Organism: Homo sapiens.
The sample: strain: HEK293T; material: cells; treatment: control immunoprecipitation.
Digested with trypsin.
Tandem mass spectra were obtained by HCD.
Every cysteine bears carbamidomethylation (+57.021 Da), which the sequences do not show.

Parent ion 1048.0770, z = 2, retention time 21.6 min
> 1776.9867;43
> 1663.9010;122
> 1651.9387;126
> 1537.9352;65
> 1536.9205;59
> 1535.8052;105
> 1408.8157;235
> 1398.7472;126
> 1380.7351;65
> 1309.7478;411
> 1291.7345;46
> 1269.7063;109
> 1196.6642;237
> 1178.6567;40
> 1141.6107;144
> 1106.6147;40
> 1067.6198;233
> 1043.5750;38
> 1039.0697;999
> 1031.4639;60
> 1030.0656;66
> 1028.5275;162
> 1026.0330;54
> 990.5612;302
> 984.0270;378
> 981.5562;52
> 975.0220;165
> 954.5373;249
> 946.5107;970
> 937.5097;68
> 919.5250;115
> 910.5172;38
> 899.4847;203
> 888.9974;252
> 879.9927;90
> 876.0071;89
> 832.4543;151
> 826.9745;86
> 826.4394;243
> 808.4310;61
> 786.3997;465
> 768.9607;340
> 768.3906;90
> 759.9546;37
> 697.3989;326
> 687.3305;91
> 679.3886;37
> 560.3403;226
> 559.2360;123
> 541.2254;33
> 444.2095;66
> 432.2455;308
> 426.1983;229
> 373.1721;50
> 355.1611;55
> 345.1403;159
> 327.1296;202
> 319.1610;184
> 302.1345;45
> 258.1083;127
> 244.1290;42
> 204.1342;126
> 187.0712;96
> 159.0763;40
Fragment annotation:
- y2 +GK, 204.1342
- y3 +D, 319.1610
- y4 +L, 432.2455
- y5 +K, 560.3403
- y6 +H, 697.3989
- y7 +E, 826.4394
- y8 +K, 954.5373
- y9 +L, 1067.6198
- y10 +E, 1196.6642
- y11 +L, 1309.7478
- y12 +V, 1408.8157
- y13 +K, 1536.9205
- y13(2+), 768.9607
- y14 +D, 1651.9387
- y15(2+) +V, 876.0071
- y16(2+) +S, 919.5250
- y18(2+) +AA, 990.5612
- b2 +DA, 187.0712
- b3 +A, 258.1083
- b4 +S, 345.1403
- b5 +V, 444.2095
- b6 +D, 559.2360
- b7 +K, 687.3305
- b8 +V, 786.3997
- b9 +L, 899.4847
- b10 +E, 1028.5275
- b11 +L, 1141.6107
- b12 +K, 1269.7063
- b13 +E, 1398.7472
- b14 +H, 1535.8052
- b15 +K, 1663.9010
- b15(2+), 832.4543
- b16 +L, 1776.9867
- b16(2+), 888.9974
- b17(2+) +D, 946.5107
- b18(2+) +G, 975.0220
- y3-NH3, 302.1345
- y6-H2O, 679.3886
- y7-H2O, 808.4310
- y8-NH3, 937.5097
- y10-H2O, 1178.6567
- y11-H2O, 1291.7345
- y13-H2O(2+), 759.9546
- y16-H2O(2+), 910.5172
- y18-H2O(2+), 981.5562
- b4-H2O, 327.1296
- b5-H2O, 426.1983
- b6-H2O, 541.2254
- b8-H2O, 768.3906
- b13-H2O, 1380.7351
- b16-H2O(2+), 879.9927
- a2, 159.0763
- prec-H2O(2+), 1039.0697
- DK internal, 244.1290
- ASVD internal, 373.1721
- y13 13C, 1537.9352
Proposed sequence: DAASVDKVLELKEHKLDGK, probability 99%
Formula: C91H155N25O31 | Calculated monoisotopic mass: 2094.1321 Da | Precursor error: +3.5 ppm | Intensity explained: 93% | Source protein: Heterogeneous nuclear ribonucleoprotein D-like (HNRNPDL, O14979) | Position in protein: 198-216 | Organism: Homo sapiens | Precursor neutral mass: 2094.139 Da | Residues whose order the peaks leave open: none